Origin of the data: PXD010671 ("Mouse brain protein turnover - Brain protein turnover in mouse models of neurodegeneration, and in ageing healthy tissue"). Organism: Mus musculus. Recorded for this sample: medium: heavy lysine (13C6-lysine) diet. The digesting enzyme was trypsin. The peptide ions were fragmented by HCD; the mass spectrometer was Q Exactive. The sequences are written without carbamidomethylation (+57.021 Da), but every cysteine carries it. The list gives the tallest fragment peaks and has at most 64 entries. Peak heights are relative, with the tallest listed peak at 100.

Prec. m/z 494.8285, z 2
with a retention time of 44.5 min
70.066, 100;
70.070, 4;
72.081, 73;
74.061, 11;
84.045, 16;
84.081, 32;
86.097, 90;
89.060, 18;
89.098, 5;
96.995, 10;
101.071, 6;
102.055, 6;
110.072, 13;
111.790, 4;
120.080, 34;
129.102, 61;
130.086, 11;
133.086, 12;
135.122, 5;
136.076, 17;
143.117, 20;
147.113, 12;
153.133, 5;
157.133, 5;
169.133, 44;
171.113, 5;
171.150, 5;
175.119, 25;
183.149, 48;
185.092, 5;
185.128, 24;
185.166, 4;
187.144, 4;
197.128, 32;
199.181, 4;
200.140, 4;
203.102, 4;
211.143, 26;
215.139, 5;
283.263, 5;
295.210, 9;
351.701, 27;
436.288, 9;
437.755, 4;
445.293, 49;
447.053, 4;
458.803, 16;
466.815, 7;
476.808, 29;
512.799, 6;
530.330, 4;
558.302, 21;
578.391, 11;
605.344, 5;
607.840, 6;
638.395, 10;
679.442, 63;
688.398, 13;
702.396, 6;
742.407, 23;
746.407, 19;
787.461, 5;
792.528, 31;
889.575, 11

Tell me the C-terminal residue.
Lysine, K.

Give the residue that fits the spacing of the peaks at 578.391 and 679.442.
The spacing of 101.051 matches threonine (T), whose residue mass is 101.048.

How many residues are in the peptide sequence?
It has 10 residues.

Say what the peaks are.
153.133: y1
295.210: y3
578.391: y6
679.442: y7
792.528: y8
889.575: y9
445.293: y9(2+)
197.128: b2
135.122: y1-18
436.288: y9-18(2+)
169.133: a2
143.117: int(AV-28)
157.133: int(IA-28)
171.113: int(AV)
183.149: int(PI-28)
185.128: int(IA)
187.144: int(IT-28)
211.143: int(PI)
215.139: int(IT)
70.066: P immonium
72.081: V immonium
74.061: T immonium
86.097: L/I immonium

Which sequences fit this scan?
VPITAVIAAK(+6)
Match confidence: 99%